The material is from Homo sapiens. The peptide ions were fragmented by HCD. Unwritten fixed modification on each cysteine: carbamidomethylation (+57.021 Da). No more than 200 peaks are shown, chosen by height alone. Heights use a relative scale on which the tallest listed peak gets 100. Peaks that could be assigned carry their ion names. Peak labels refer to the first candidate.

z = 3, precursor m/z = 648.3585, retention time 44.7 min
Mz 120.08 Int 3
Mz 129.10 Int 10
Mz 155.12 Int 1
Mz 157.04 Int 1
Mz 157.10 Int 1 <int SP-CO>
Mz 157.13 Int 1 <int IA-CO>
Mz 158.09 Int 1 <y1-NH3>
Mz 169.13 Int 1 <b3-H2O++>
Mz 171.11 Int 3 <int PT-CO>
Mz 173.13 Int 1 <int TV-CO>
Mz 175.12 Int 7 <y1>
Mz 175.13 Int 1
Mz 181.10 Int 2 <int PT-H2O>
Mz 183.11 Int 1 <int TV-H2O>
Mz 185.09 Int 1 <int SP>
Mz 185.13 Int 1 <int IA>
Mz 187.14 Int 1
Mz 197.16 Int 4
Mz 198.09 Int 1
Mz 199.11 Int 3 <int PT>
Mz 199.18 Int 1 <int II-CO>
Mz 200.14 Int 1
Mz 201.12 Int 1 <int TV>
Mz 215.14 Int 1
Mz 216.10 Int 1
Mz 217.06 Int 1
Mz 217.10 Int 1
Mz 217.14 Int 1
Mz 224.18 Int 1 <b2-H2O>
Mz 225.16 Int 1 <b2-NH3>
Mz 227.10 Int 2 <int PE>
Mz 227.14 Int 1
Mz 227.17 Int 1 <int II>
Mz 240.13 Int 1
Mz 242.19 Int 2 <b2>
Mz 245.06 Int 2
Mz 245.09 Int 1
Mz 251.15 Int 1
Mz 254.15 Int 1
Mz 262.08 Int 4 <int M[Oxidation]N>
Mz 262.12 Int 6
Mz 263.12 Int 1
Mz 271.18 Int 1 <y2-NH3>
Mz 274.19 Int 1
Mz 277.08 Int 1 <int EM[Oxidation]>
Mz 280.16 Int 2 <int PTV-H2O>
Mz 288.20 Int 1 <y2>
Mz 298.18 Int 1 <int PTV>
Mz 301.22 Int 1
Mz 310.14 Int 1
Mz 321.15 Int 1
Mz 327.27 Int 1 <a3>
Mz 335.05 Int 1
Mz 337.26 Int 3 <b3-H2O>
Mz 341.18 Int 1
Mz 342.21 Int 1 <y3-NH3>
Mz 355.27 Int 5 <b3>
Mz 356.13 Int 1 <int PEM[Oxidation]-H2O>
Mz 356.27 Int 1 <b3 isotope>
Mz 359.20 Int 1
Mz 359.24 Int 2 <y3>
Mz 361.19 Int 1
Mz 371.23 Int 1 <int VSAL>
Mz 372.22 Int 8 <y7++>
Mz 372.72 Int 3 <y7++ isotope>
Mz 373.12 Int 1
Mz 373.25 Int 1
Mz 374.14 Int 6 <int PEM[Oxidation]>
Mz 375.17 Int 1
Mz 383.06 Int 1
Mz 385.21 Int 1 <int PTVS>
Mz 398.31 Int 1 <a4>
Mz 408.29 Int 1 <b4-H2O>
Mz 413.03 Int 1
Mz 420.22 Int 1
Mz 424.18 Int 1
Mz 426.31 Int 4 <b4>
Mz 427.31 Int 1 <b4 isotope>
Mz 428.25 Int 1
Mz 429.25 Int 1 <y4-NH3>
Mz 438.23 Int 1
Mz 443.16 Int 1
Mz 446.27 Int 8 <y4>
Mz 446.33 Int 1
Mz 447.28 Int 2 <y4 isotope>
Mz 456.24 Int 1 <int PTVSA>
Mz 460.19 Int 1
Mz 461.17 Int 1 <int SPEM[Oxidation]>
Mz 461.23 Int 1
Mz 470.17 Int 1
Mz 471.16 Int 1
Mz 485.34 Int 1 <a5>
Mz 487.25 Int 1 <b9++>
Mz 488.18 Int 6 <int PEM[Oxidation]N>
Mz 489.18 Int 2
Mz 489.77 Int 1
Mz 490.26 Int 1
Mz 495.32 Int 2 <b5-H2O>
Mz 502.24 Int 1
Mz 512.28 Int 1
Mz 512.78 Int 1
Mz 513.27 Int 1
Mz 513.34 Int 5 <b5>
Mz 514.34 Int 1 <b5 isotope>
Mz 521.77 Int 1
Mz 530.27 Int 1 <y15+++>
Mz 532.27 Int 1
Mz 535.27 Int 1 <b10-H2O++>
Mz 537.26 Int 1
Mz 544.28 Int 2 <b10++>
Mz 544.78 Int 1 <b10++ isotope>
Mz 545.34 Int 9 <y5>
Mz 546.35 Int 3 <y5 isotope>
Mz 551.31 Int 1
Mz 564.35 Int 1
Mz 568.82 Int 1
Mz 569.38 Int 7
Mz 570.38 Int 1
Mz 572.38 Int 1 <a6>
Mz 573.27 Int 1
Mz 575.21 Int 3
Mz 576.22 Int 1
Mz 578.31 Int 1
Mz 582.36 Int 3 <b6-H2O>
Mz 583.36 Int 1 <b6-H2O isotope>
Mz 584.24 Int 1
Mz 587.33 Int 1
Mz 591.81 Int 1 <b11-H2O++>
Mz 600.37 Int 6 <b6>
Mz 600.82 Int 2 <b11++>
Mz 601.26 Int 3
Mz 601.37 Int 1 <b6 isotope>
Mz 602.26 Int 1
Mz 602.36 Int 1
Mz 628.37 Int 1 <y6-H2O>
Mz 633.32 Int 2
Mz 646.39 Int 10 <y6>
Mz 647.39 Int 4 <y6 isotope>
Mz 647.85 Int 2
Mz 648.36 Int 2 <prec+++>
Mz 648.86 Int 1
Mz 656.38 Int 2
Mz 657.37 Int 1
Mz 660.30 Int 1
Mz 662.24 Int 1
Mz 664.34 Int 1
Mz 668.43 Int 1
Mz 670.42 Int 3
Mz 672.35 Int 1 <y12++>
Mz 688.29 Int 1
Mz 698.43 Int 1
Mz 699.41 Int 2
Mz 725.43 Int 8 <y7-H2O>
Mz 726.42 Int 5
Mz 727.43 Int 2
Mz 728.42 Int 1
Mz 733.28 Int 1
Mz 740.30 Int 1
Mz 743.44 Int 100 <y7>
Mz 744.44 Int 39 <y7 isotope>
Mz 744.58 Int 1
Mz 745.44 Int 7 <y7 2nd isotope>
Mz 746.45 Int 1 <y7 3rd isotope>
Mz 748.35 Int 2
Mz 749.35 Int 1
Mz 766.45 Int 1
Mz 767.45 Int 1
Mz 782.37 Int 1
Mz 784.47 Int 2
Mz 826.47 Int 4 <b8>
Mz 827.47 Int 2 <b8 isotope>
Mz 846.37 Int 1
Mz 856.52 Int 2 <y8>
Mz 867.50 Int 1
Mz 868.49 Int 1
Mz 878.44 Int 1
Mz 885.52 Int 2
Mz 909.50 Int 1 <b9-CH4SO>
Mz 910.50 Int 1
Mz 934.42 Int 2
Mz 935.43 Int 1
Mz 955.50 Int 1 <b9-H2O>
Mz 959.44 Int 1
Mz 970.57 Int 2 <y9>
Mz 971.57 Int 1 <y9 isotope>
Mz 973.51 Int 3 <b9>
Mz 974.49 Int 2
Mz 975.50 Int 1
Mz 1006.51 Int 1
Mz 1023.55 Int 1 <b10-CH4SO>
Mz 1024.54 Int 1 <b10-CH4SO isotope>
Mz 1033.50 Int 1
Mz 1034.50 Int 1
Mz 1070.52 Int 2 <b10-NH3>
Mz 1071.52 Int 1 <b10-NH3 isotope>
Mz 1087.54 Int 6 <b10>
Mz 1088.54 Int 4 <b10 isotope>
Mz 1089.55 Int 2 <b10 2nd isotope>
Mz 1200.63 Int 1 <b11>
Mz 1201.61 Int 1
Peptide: KIIASSPEM[Oxidation]NLPTVSALR
Probability: 0.99
Monoisotopic mass: 1942.0557 Da; Share of listed intensity explained: 72%; Source protein: Pyrroline-5-carboxylate reductase 2 (PYCR2, Q96C36); Location: 29-46; Observed mass: 1942.054 Da